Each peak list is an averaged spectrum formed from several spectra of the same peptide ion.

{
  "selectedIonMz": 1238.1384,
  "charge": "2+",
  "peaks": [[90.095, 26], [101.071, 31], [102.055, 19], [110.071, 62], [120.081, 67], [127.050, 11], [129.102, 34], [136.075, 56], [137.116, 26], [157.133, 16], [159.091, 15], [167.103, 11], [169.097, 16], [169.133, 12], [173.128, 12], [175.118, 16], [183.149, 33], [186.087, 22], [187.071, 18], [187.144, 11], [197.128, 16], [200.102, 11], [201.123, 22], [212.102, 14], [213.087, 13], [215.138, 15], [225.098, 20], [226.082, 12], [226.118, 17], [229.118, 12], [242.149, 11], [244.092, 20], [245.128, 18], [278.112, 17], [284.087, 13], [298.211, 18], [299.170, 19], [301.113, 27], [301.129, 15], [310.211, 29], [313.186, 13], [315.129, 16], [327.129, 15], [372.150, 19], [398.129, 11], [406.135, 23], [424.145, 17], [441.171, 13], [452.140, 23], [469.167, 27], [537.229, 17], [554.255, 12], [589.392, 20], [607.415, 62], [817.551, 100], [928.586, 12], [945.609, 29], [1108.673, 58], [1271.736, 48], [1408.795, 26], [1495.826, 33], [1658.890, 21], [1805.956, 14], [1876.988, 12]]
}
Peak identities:
  298.21 y(2) +LR[Label:13C(6)15N(4)]
  607.42 y(5) +PLV
  817.55 y(7) +PL
  945.61 y(8) +Q
  1108.67 y(9) +Y
  1271.74 y(10) +Y
  1408.80 y(11) +H
  1495.83 y(12) +S
  1658.89 y(13) +Y
  1805.96 y(14) +F
  1876.99 y(15) +A
  301.11 b(3) +NGE
  928.59 y(8)-NH3
  284.09 b(3)-NH3
  398.13 b(4)-NH3
  469.17 b(5)-NH3
  186.09 int NA
  187.07 int GE
  225.10 int SH
  226.08 int EN-H2O
  226.12 int QP
  244.09 int EN
  299.17 int NAL
  301.13 int HY
  310.21 int PLV
  315.13 int ENA
  327.13 int YY
  372.15 int GENA
  101.07 imm(Q)
  102.06 imm(E)
  110.07 imm(H)
  120.08 imm(F)
  136.08 imm(Y)
Best hit: NGENALAFYSHYYQPLPLVLR[Label:13C(6)15N(4)]
Confidence in the match: secure
Competing matches: none found
Elemental formula: C110[13C]6H169N25[15N]4O31; Explained intensity: 65%; Bonds covered: 12 of 20

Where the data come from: Material from Escherichia coli was analysed. Peptide fragmentation: HCD.